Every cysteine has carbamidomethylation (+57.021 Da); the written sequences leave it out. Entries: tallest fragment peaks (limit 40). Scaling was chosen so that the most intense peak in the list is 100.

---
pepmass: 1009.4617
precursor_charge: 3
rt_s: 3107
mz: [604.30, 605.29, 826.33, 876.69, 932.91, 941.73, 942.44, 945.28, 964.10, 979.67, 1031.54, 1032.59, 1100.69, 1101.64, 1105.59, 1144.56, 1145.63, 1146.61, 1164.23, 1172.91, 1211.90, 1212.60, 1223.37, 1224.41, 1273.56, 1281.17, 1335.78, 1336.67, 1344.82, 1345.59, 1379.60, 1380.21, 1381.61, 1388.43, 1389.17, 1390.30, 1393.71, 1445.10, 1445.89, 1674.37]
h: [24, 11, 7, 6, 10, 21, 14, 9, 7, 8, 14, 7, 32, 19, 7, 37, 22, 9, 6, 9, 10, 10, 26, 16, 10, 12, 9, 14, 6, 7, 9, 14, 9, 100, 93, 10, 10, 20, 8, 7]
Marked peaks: 604.30: y6 | 605.29: y6 M+1 | 826.33: b8 | 941.73: b17^2 | 964.10: y27^3 | 1100.69: y20^2 | 1144.56: y21^2 | 1164.23: y22-H2O^2 | 1172.91: y22^2 | 1211.90: b22^2 | 1223.37: y23^2 | 1281.17: y24^2 | 1345.59: y25^2 | 1379.60: y26-H2O^2 | 1388.43: y26^2 | 1445.10: y27^2
Putative peptide: HLSQDTGSPSGMRPWEDLPSQ[+0.9840]DTGSPSR
ID confidence: 65%
Other candidates: HLSQDTGSPSGMRPWEDLPSQDTGSPSR picked at isotope +1, probability 15%; something unlisted, probability 20%
The 1 Da shift has two readings: isotope or deamidation.

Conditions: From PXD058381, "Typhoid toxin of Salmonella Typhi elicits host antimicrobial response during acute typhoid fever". The sample was obtained from Homo sapiens. Cleavage enzyme: trypsin. Instrument = LTQ Orbitrap Elite; fragmentation = CID. Fragment masses are of low resolution, good to about 0.5 m/z.